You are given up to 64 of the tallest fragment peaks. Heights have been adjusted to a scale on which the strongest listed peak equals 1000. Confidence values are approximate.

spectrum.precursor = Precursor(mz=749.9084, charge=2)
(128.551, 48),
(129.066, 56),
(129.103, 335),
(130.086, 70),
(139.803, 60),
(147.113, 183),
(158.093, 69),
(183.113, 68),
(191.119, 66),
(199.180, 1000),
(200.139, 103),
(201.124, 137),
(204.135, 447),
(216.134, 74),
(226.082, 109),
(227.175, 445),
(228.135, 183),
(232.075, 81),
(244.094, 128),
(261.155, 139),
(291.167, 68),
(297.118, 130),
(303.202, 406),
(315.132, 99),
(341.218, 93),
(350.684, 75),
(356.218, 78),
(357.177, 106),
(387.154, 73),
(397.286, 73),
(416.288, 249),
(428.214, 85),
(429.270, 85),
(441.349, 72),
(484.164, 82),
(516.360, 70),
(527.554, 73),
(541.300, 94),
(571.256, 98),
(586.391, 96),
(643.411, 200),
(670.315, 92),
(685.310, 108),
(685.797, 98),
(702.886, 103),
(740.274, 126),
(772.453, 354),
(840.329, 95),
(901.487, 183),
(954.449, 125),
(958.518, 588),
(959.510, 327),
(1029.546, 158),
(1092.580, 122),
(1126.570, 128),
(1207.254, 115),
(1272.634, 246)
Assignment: IIENAGEEGAVIVGK
P(correct): 99%
Mods: none | Elemental formula: C65H111N17O23 | Precursor mass error: -1.1 ppm | Explained intensity: 68% | Bond coverage: 12 of 14 | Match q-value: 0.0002 | Residues whose order the peaks leave open: A10-V11
Assignments:
(128.551, 48) "n/a",
(129.066, 56) "int AG",
(129.103, 335) "y1-H2O",
(130.086, 70) "y1-NH3",
(139.803, 60) "n/a",
(147.113, 183) "y1",
(158.093, 69) "n/a",
(183.113, 68) "n/a",
(191.119, 66) "n/a",
(199.180, 1000) "a2",
(200.139, 103) "n/a",
(201.124, 137) "n/a",
(204.135, 447) "y2",
(216.134, 74) "n/a",
(226.082, 109) "int EN-H2O",
(227.175, 445) "b2",
(228.135, 183) "int GAV",
(232.075, 81) "n/a",
(244.094, 128) "int EN",
(261.155, 139) "n/a",
(291.167, 68) "n/a",
(297.118, 130) "int ENA-H2O",
(303.202, 406) "y3",
(315.132, 99) "int ENA",
(341.218, 93) "int GAVI",
(350.684, 75) "n/a",
(356.218, 78) "b3",
(357.177, 106) "int IEN",
(387.154, 73) "n/a",
(397.286, 73) "n/a",
(416.288, 249) "y4",
(428.214, 85) "int IENA",
(429.270, 85) "n/a",
(441.349, 72) "n/a",
(484.164, 82) "n/a",
(516.360, 70) "n/a",
(527.554, 73) "n/a",
(541.300, 94) "b5",
(571.256, 98) "n/a",
(586.391, 96) "y6",
(643.411, 200) "y7",
(670.315, 92) "n/a",
(685.310, 108) "n/a",
(685.797, 98) "n/a",
(702.886, 103) "n/a",
(740.274, 126) "n/a",
(772.453, 354) "y8",
(840.329, 95) "n/a",
(901.487, 183) "y9",
(954.449, 125) "n/a",
(958.518, 588) "y10",
(959.510, 327) "n/a",
(1029.546, 158) "y11",
(1092.580, 122) "n/a",
(1126.570, 128) "y12-NH3",
(1207.254, 115) "n/a",
(1272.634, 246) "y13"

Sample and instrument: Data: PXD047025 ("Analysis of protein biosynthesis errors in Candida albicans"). Origin (species): Candida albicans. Sample conditions: strain: T0; genotype: wild type; material: cells; medium: YPD; time: exponential phase (OD 1.0-1.5). Enzymatic digestion was performed using trypsin. Measured on Q Exactive.